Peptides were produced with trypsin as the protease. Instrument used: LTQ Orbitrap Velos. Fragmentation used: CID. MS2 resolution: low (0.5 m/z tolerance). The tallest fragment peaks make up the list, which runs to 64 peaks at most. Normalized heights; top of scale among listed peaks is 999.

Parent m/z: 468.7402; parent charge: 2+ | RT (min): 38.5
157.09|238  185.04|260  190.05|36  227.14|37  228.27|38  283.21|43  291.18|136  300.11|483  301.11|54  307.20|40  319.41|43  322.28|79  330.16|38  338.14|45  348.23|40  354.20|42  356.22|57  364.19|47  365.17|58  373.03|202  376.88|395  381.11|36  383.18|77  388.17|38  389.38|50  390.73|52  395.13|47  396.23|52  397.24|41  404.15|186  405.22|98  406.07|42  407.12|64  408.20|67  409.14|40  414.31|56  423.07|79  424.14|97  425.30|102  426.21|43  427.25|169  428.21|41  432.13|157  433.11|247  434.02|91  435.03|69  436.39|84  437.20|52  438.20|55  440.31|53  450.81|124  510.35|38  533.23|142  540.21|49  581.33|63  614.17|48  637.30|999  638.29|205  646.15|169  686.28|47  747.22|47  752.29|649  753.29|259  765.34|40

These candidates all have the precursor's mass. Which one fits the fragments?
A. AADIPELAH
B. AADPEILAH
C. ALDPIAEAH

C fits best. A count of matched b and y ions gives 4 for A, 4 for B and 14 for C.

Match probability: 99%
Fragment annotation:
637.30 y6
752.29 y7
300.11 b3
376.88 y7(2+)
185.04 b2
753.29 y7 M+1
433.11 y8(2+)
157.09 a2
638.29 y6 M+1
427.25 y4
424.14 y8-18(2+)
581.33 b6
356.22 y3
540.21 y5
338.14 y3-18
428.21 y4 M+1
510.35 b5
227.14 y2